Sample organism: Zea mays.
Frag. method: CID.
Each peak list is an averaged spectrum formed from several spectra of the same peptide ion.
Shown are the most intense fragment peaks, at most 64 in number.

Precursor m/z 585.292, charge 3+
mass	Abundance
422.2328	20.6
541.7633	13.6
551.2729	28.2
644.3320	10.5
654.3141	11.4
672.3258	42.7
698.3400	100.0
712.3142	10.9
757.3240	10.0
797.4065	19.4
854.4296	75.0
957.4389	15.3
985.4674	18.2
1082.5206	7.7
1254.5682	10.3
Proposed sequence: TVIWN(deam)GPMGVFEFQK (99%)
Chemical formula: C83H120N18O22S | Calculated mass: 1752.8545 Da | Matched intensity: 97% | Order not fixed by the main ion series: T1-W4, N5-G6, F13-K15
Peak labels: 422.2328 y3+, 541.7633 y9++, 551.2729 y4+, 644.3320 a6+, 654.3141 b6-H2O+, 672.3258 b6+, 698.3400 y5+, 712.3142 y12-NH3++, 797.4065 y6+, 854.4296 y7+, 957.4389 b9+, 985.4674 y8+, 1082.5206 y9+, 1254.5682 y11+